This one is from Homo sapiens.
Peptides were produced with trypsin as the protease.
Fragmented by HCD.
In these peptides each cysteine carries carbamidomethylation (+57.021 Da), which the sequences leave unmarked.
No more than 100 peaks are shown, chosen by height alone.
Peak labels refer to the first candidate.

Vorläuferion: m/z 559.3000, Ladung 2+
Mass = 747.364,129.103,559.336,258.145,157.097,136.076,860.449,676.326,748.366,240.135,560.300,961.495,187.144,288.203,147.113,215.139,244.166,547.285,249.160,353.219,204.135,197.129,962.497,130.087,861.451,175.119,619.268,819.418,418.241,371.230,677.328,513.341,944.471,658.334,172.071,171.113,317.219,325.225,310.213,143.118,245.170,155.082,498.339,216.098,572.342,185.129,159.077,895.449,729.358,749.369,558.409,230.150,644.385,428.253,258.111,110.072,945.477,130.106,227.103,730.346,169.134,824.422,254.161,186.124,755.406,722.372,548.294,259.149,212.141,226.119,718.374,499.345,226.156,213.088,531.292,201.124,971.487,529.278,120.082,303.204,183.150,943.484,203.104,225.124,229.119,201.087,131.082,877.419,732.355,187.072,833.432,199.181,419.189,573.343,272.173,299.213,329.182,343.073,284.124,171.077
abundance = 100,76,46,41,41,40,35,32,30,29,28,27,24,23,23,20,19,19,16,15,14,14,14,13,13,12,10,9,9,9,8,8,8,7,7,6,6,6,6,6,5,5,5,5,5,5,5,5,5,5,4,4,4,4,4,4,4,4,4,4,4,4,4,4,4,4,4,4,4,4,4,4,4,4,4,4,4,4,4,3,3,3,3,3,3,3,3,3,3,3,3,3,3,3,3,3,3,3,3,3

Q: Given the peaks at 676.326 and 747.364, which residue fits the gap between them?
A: gap=71.038; residue=alanine (A); residue mass=71.037

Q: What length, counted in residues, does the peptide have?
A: A total of 9 residues.

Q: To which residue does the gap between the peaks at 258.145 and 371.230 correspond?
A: Peak-to-peak difference 113.085; matches leucine or isoleucine (L/I), residue mass 113.084.

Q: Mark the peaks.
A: 747.364 y6, 129.103 a1, 258.145 b2, 157.097 b1, 860.449 y7, 676.326 y5, 748.366 y6 isotope, 240.135 b2-18, 961.495 y8, 187.144 int TI-28, 147.113 y1, 215.139 int TI, 547.285 y4, 353.219 b3-18, 197.129 int TI-18, 962.497 y8 isotope, 130.087 y1-17, 861.451 y7 isotope, 418.241 y3, 371.230 b3, 677.328 y5 isotope, 944.471 y8-17, 185.129 int IA, 729.358 y6-18, 749.369 y6 2nd isotope, 230.150 a2, 945.477 y8-17 isotope, 130.106 a1 isotope, 259.149 b2 isotope, 971.487 b8, 529.278 y4-18, 943.484 y8-18, 201.087 int AE

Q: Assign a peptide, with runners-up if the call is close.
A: [+43.0058]-LTIAEERDK
Match confidence: 0.99

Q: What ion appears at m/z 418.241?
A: The ion y3 gives the peak at m/z 418.241; it corresponds to the last 3 residues (RDK), charge 1+.